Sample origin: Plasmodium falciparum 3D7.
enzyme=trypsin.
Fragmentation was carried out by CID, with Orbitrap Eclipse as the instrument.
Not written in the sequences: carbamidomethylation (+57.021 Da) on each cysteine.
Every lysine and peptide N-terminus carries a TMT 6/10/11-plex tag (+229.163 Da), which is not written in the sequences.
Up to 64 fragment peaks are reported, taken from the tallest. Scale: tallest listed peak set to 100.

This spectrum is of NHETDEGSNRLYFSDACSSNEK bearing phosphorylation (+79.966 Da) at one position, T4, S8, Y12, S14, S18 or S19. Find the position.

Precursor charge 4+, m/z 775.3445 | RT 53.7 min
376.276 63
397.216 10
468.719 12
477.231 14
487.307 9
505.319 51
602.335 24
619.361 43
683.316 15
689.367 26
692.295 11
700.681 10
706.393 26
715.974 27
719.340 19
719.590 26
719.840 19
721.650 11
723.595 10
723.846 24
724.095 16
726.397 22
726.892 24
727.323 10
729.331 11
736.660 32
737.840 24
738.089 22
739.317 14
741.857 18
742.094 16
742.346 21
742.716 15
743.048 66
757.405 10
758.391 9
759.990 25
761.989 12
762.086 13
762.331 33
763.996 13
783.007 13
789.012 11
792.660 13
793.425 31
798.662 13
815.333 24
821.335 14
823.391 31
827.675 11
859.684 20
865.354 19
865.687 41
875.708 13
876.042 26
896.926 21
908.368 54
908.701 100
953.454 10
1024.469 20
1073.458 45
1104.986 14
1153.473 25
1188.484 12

S14, not Y12, is consistent with b12^2 at 823.391 and b13^2 at 896.926. b16^3 at 715.974, y5 at 793.425 and b16^2 at 1073.458 can be matched with the modification on S14, but not with it on S18. Evidence: b16^3 at 715.974, y5 at 793.425 and b16^2 at 1073.458. Fits S14. Does not fit S19. The modification lies on S14, hence NHETDEGSNRLYFS(+79.97)DACSSNEK.

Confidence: almost certain
Ion assignments:
  376.276 y1 +K
  505.319 y2 +E
  619.361 y3 +N
  706.393 y4 +S
  793.425 y5 +S
  397.216 y5^2
  953.454 y6 +C
  477.231 y6^2
  741.857 b11^2
  823.391 b12^2 +Y
  896.926 b13^2 +F
  692.295 b15^3 +S(+79.97)D
  1073.458 b16^2 +A
  715.974 b16^3
  1153.473 b17^2 +C
  908.368 b21^3
  487.307 y2-H2O
  602.335 y3-NH3
  689.367 y4-NH3
  468.719 y6-NH3^2
  1024.469 b16-H3PO4^2
  1188.484 b18-NH3^2
  908.701 b21^3 M+1